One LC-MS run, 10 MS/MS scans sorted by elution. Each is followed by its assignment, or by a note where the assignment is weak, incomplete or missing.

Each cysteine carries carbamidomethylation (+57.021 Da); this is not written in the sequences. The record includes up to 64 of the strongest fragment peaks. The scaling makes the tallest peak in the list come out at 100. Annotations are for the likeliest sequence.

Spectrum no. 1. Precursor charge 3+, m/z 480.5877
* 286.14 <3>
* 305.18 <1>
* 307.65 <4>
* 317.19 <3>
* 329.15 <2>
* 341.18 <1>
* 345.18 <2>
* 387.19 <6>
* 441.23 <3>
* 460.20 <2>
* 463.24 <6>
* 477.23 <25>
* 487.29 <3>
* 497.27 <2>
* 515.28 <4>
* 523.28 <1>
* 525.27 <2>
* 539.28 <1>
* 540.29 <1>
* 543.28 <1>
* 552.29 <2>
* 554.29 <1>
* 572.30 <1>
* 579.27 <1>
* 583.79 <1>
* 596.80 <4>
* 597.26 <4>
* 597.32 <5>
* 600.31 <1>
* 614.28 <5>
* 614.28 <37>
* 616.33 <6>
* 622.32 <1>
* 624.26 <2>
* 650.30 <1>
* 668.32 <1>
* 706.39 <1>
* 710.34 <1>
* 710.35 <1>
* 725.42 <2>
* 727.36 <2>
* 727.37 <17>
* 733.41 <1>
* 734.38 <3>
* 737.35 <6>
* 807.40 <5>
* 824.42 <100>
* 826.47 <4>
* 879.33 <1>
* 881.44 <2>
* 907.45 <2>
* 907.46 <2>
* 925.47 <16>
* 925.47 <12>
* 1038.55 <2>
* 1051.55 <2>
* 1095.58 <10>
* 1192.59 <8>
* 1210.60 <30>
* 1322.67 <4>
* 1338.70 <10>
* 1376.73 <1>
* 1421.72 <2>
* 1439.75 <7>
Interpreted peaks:
317.19: y3 +AAR
477.23: y4 +C
614.28: y5 +H
307.65: y5++
727.37: y6 +L
824.42: y7 +P
925.47: y8 +T
463.24: y8++
1038.55: y9 +L
1095.58: y10 +G
1210.60: y11 +D
1338.70: y12 +K
345.18: b3 +TKD
515.28: b5 +GL
616.33: b6 +T
826.47: b8 +PL
460.20: y4-NH3
597.26: y5-NH3
710.34: y6-NH3
807.40: y7-NH3
907.46: y8-H2O
1192.59: y11-H2O
596.80: y11-H2O++
497.27: b5-H2O
487.29: a5
1439.75: precursor
286.14: int. DGL
387.19: int. DGLT
579.27: int. PLHCA
Putative IDs: {"TKDGLTPLHCAAR": "99%"}
Modified residues: only the fixed ones
Calculated mass: 1438.7351 Da
Error: +4.3 ppm
Bonds covered: 10 of 12
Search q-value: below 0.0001

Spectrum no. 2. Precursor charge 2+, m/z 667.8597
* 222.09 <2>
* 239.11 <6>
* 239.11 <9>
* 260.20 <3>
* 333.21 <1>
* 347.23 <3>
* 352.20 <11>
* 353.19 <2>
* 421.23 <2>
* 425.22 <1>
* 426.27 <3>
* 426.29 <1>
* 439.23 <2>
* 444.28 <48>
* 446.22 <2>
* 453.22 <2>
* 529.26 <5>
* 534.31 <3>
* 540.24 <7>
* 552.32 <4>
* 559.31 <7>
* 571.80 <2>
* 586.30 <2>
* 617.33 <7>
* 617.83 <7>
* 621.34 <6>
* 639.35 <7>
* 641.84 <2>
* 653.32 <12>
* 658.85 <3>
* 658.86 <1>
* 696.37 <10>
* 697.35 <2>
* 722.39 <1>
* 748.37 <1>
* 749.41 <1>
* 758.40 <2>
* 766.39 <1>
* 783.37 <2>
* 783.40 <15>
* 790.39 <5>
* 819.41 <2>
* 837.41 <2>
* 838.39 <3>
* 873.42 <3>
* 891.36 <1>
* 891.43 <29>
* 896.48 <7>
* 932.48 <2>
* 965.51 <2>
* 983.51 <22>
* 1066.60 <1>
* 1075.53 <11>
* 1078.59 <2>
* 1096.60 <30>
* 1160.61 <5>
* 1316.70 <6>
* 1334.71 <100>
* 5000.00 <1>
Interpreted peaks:
260.20: y2 +LK
347.23: y3 +S
444.28: y4 +P
559.31: y5 +D
696.37: y6 +H
783.40: y7 +S
896.48: y8 +L
983.51: y9 +S
1096.60: y10 +L
617.33: y11++ +H
239.11: b2 +TH
352.20: b3 +L
439.23: b4 +S
552.32: b5 +L
639.35: b6 +S
891.43: b8 +HD
446.22: b8++
1075.53: b10 +PS
426.27: y4-H2O
965.51: y9-H2O
1078.59: y10-H2O
421.23: b4-H2O
534.31: b5-H2O
621.34: b6-H2O
758.40: b7-H2O
873.42: b8-H2O
529.26: b10-H2O++
658.85: precursor-H2O++
1334.71: precursor
617.83: y11++ isotope
Putative IDs: {"THLSLSHDPSLK": "99%"}
Modified residues: none
Calculated mass: 1333.6990 Da
Error: +4.4 ppm
Bonds covered: 10 of 11
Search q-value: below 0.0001

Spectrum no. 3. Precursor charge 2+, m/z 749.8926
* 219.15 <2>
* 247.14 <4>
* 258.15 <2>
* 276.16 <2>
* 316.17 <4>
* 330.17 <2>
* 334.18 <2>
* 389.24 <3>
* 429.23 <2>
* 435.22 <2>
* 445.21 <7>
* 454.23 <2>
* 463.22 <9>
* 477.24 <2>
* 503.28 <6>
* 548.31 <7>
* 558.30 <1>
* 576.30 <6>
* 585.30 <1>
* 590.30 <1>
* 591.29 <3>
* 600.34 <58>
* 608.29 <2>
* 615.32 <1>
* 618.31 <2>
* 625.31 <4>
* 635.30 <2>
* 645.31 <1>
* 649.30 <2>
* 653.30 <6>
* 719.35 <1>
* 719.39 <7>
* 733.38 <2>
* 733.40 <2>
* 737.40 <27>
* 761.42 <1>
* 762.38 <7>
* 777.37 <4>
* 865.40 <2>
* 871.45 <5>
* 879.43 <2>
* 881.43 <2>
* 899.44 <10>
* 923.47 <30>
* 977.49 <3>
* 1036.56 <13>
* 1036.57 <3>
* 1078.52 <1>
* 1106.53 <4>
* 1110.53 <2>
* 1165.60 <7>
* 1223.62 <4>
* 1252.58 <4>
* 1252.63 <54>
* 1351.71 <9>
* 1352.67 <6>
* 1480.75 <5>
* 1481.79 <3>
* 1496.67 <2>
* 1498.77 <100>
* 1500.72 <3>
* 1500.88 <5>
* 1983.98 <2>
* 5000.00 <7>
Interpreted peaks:
276.16: y2 +EK
389.24: y3 +I
503.28: y4 +N
600.34: y5 +P
737.40: y6 +H
923.47: y7 +W
1036.56: y8 +I
1165.60: y9 +E
1252.63: y10 +S
1351.71: y11 +V
247.14: b2 +FV
334.18: b3 +S
463.22: b4 +E
576.30: b5 +I
762.38: b6 +W
899.44: b7 +H
1110.53: b9 +PN
1223.62: b10 +I
1352.67: b11 +E
258.15: y2-H2O
719.39: y6-H2O
618.31: y10-NH3++
316.17: b3-H2O
445.21: b4-H2O
558.30: b5-H2O
881.43: b7-H2O
219.15: a2
435.22: a4
548.31: a5
871.45: a7
1498.77: precursor
330.17: int. SEI
454.23: int. PNIE
Putative IDs: {"FVSEIWHPNIEK": "99%"}
Modified residues: none
Calculated mass: 1497.7616 Da
Error: +6.0 ppm
Bonds covered: 11 of 11
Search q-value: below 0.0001

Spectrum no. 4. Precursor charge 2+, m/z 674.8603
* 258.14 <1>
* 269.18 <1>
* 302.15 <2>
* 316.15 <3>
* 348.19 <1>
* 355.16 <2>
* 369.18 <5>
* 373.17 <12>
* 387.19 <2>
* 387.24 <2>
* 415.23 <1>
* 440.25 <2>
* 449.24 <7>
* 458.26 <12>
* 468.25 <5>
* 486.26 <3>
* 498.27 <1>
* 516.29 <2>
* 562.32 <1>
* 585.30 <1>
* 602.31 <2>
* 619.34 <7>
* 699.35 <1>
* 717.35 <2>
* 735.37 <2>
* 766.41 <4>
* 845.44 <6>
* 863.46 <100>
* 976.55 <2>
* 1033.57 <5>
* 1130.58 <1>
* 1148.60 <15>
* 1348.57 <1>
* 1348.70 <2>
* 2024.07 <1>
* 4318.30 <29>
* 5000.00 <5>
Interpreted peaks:
348.19: y3 +SNK
449.24: y4 +T
562.32: y5 +I
619.34: y6 +G
766.41: y7 +F
863.46: y8 +P
976.55: y9 +I
1033.57: y10 +G
1148.60: y11 +D
316.15: b3 +TVD
373.17: b4 +G
486.26: b5 +I
602.31: y6-NH3
1130.58: y11-H2O
355.16: b4-H2O
468.25: b5-H2O
458.26: a5
302.15: int. PFG
415.23: int. GIPF
516.29: int. PFGIT
Putative IDs: {"TVDGIPFGITSNK": "99%"}
Modified residues: none
Calculated mass: 1347.7034 Da
Error: +1.9 ppm
Bonds covered: 9 of 12
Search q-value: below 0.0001

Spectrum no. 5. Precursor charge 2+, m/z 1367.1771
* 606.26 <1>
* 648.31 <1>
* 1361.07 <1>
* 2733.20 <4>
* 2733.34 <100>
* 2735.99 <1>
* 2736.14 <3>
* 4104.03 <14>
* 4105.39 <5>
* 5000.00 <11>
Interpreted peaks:
606.26: y5
648.31: b5
2733.34: precursor
Putative IDs: {"RDNYVPEVSALEPQTMIAIDQDTK": "60%", "none of these": "40%"}

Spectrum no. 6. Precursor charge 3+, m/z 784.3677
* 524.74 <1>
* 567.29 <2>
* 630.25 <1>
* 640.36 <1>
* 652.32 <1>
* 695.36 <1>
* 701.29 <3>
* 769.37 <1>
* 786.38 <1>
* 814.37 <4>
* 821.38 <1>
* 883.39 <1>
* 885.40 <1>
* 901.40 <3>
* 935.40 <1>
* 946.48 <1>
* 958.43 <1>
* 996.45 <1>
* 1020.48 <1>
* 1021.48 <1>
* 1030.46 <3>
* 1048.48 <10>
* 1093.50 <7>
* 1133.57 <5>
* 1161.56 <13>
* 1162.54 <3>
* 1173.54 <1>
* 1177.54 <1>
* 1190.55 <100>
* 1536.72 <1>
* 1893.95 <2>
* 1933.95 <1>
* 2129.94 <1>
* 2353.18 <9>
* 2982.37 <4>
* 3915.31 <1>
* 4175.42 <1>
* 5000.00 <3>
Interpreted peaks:
695.36: y5
996.45: y8 +DGE
1093.50: y9 +P
1190.55: y10 +P
652.32: y11++ +I
769.37: y13++ +SF
630.25: b5
701.29: b6 +A
814.37: b7 +I
901.40: b8 +S
1048.48: b9 +F
524.74: b9++
1161.56: b10 +I
1173.54: y10-NH3
883.39: b8-H2O
1030.46: b9-H2O
786.38: a7
1020.48: a9
1133.57: a10
1021.48: a9 isotope
Putative IDs: {"FESEHAISFIPPDGEFELMR": "90%"}
Modified residues: none
Calculated mass: 2350.0940 Da
Error: -5.4 ppm
Bonds covered: 9 of 19
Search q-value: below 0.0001

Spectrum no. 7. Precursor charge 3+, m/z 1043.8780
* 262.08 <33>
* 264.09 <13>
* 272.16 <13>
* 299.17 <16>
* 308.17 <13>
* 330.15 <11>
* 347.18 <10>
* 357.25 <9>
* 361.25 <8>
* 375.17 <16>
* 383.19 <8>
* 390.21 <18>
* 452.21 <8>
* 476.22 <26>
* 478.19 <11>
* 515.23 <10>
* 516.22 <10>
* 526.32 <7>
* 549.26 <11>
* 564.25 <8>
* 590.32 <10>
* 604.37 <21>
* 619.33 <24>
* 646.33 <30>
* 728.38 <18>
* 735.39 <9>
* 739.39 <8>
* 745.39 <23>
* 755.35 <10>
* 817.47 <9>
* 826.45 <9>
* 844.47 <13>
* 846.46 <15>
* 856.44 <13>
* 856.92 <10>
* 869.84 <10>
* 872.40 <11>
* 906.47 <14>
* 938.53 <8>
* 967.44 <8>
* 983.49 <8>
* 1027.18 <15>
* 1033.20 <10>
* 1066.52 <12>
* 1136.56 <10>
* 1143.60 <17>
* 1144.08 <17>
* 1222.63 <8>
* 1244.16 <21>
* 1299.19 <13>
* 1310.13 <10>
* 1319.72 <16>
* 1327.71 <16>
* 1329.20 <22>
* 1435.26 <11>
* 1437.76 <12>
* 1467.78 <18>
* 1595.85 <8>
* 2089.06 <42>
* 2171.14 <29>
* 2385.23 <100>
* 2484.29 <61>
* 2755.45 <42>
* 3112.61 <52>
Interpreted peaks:
604.37: y6
1319.72: y13
2171.14: y22
1143.60: y23++ +D
2385.23: y24 +V
2484.29: y25 +V
1299.19: y26++ +L
1327.71: y27++ +G
2755.45: y28 +T
262.08: b2 +NM(+15.99)
375.17: b3 +L
476.22: b4 +T
646.33: b6 +GL
745.39: b7 +V
844.47: b8 +V
515.23: b5-H2O
516.22: b5-NH3
728.38: b7-NH3
826.45: b8-H2O
347.18: a3
272.16: int. LTG
383.19: int. PVAD
Putative IDs: {"NM(+15.99)LTGLVVDSGDGVTHVVPVADGYLIGSSIK": "90%"}
Modified residues: oxidation on M2
Calculated mass: 3128.6064 Da
Error: +1.9 ppm
Bonds covered: 10 of 30
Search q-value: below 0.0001

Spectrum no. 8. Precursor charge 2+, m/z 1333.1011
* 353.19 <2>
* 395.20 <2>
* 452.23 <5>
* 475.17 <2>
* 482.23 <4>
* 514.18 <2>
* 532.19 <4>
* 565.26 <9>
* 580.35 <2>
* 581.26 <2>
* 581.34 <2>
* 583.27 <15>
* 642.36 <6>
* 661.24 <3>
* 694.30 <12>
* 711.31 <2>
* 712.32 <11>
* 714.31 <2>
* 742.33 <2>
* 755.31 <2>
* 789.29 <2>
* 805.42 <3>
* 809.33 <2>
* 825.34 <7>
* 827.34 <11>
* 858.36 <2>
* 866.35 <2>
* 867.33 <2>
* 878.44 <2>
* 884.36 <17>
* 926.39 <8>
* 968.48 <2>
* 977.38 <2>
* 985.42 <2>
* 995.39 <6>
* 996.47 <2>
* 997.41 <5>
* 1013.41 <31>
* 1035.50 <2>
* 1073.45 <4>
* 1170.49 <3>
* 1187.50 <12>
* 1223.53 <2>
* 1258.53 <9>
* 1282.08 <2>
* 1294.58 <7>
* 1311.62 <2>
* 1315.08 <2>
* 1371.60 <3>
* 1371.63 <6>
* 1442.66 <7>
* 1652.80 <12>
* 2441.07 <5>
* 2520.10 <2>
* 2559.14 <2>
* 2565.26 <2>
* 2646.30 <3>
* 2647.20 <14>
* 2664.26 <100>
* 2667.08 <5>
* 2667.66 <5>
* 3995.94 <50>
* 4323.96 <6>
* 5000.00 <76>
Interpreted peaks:
395.20: y3 +YGR
452.23: y4 +G
581.26: y5 +E
825.34: y7 +DE
926.39: y8 +T
1073.45: y9 +F
1187.50: y10 +N
1258.53: y11 +A
1371.63: y12 +L
1442.66: y13 +A
1652.80: y15 +PL
2441.07: y22
353.19: b3 +(-17.03)-QLQ
482.23: b4 +E
583.27: b5 +T
712.32: b6 +E
827.34: b7 +D
884.36: b8 +G
1013.41: b9 +E
1223.53: b11 +PL
1294.58: b12 +A
1170.49: y10-NH3
565.26: b5-H2O
694.30: b6-H2O
809.33: b7-H2O
866.35: b8-H2O
867.33: b8-NH3
995.39: b9-H2O
475.17: int. ETED
580.35: int. PLALAN
Putative IDs: {"(-17.03)-QLQETEDGEPLALANFTDEEGYGR": "99%"}
Modified residues: cyclisation to pyroglutamate on the N-terminus
Calculated mass: 2664.1827 Da
Error: +1.8 ppm
Bonds covered: 18 of 23
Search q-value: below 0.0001

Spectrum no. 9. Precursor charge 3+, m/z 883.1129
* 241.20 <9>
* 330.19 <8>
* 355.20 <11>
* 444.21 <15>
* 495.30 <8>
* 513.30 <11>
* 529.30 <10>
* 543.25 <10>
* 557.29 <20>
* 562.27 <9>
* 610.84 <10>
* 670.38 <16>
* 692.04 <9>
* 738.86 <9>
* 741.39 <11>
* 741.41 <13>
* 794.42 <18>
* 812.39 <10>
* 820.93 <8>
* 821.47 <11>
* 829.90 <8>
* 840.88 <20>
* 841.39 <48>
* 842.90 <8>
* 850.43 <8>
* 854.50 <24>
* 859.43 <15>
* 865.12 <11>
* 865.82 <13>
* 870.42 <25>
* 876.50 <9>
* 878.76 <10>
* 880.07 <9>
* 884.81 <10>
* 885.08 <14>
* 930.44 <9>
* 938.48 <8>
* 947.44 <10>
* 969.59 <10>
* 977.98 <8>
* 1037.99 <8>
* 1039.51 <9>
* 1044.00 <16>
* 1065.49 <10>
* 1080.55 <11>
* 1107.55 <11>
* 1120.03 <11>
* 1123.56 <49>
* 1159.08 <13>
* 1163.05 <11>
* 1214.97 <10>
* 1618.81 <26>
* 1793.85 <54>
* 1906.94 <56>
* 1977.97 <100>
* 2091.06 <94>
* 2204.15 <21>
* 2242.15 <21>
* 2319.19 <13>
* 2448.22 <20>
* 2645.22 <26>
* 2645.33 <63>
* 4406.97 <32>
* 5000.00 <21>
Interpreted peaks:
738.86: y13++
812.39: y14++ +M(+15.99)
840.88: y15++ +G
1793.85: y16 +L
1906.94: y17 +I
1977.97: y18 +A
2091.06: y19 +I
2204.15: y20 +I
2319.19: y21 +D
444.21: b4
557.29: b5 +I
670.38: b6 +I
741.41: b7 +A
854.50: b8 +I
529.30: a5
Putative IDs: {"SLQDIIAILGM(+15.99)DELSDDDKLTVAR": "90%"}
Modified residues: oxidation on M11
Calculated mass: 2646.3422 Da
Error: -9.6 ppm
Bonds covered: 9 of 23
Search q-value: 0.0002

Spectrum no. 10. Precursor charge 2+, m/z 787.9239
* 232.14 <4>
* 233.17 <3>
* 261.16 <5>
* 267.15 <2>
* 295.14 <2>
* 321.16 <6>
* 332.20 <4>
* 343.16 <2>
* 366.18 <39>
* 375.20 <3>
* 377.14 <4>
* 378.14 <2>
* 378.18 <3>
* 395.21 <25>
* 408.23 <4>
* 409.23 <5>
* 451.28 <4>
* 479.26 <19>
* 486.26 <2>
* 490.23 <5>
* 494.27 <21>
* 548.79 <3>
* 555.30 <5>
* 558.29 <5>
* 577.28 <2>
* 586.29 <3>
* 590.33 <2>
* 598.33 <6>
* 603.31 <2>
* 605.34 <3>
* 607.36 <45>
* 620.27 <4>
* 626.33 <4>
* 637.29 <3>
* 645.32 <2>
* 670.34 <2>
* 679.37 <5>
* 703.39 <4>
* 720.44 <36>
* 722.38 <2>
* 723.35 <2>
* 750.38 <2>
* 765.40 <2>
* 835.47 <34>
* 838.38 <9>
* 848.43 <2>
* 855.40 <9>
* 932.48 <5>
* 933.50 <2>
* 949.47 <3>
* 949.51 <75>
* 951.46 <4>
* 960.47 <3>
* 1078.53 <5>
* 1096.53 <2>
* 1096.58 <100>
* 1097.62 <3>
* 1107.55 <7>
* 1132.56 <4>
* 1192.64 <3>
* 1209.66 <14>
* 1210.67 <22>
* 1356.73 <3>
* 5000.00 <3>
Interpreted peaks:
232.14: y2 +GR
395.21: y3 +Y
494.27: y4 +V
607.36: y5 +L
720.44: y6 +I
835.47: y7 +D
949.51: y8 +N
1096.58: y9 +F
548.79: y9++
1209.66: y10 +L
605.34: y10++
1356.73: y11 +F
366.18: b3 +AFF
479.26: b4 +L
626.33: b5 +F
855.40: b7 +ND
378.18: y3-NH3
590.33: y5-NH3
409.23: y7-H2O++
932.48: y8-NH3
1192.64: y10-NH3
723.35: b6-NH3
838.38: b7-NH3
951.46: b8-NH3
598.33: a5
233.17: int. FL-CO
261.16: int. FL
295.14: int. FF
375.20: int. LFN
377.14: int. FND
408.23: int. FFL
490.23: int. LFND
Putative IDs: {"AFFLFNDILVYGR": "99%"}
Modified residues: none
Calculated mass: 1573.8293 Da
Error: +2.5 ppm
Bonds covered: 10 of 12
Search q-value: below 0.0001

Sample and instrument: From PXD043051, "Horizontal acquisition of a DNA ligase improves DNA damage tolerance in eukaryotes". Sample organism: Adineta vaga. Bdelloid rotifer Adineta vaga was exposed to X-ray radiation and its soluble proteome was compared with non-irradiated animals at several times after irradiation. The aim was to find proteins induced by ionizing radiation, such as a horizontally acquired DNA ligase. Proteins were proteolysed with trypsin. Spectra from timsTOF Pro.